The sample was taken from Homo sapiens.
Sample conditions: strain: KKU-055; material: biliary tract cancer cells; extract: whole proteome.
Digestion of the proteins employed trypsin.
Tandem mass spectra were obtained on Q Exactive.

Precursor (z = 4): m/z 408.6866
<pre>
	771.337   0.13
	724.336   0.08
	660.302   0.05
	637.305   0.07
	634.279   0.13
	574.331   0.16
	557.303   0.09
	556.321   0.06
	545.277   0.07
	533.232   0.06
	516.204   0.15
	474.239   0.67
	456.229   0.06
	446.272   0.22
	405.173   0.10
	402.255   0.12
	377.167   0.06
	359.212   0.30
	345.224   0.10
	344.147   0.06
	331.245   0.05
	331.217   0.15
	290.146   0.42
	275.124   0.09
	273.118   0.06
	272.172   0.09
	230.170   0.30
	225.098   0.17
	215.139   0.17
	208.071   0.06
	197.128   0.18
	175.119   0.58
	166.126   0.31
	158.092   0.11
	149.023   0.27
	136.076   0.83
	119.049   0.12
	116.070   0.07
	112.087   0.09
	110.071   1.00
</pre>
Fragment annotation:
  175.119 y1 +R
  290.146 y2 +D
  405.173 y3 +D
  533.232 y4 +Q
  634.279 y5 +T
  771.337 y6 +H
  359.212 b1 +[+229.1629]-E
  474.239 b2 +N[+0.9840]
  637.305 b3 +Y
  724.336 b4 +S
  158.092 y1-NH3
  273.118 y2-NH3
  516.204 y4-NH3
  377.167 y6-H2O(2+)
  456.229 b2-H2O
  331.217 a1
  225.098 internal-SH
  275.124 internal-HH
  110.071 imm(H)
  112.087 imm(R-NH3)
  136.076 imm(Y)
  230.170 intact tag
Proposed peptide: [+229.1629]-EN[+0.9840]YSHHTQDDR
How sure: near certain, 99%
Mods: a TMT 6/10/11-plex tag on the N-terminus and deamidation on N2 | Mass error: -0.1 ppm | Share of listed intensity explained: 71% | Bonds covered: 10 of 10 | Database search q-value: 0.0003 | Protein match: TATA-binding protein-associated factor 2N (TAF15, Q92804) | Organism: Homo sapiens | Observed mass: 1630.717 Da